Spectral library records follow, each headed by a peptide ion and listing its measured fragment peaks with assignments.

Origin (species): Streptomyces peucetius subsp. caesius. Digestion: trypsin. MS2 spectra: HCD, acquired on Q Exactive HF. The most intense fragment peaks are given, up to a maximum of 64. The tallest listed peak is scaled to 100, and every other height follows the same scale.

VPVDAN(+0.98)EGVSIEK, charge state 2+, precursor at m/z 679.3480
108.742 : 4%
126.055 : 6%
129.102 : 35% "y1-H2O"
130.087 : 12% "y1-NH3"
136.314 : 4%
141.102 : 5%
143.118 : 6%
147.113 : 18% "y1"
153.294 : 4%
155.081 : 7%
157.133 : 6%
169.134 : 100% "a2"
175.120 : 21%
185.129 : 5%
197.129 : 59% "b2"
201.124 : 6% "internal SI"
210.795 : 4%
215.102 : 4% "internal VD"
225.700 : 6%
225.727 : 9%
240.133 : 9%
246.972 : 4%
250.421 : 4%
258.145 : 17% "y2-H2O"
262.001 : 5%
276.156 : 16% "y2"
301.508 : 8%
312.155 : 36% "internal PVD"
320.124 : 8%
359.243 : 12%
369.179 : 6%
383.192 : 14% "internal PVDA"
389.238 : 6% "y3"
411.223 : 5% "b4"
476.270 : 19% "y4"
482.258 : 7% "b5"
498.227 : 5%
629.319 : 9%
629.815 : 20% "y12^2"
632.363 : 12% "y6"
644.356 : 5%
650.477 : 5%
662.326 : 7%
689.352 : 5%
761.402 : 16% "y7"
789.440 : 6%
823.048 : 5%
858.437 : 6% "y8-H2O"
875.448 : 6%
876.434 : 25% "y8"
882.640 : 5%
917.456 : 8%
947.477 : 19% "y9"
948.463 : 6%
966.589 : 5%
1061.513 : 14%
1062.499 : 42% "y10"
1161.558 : 18% "y11"
Assignment confidence: 98%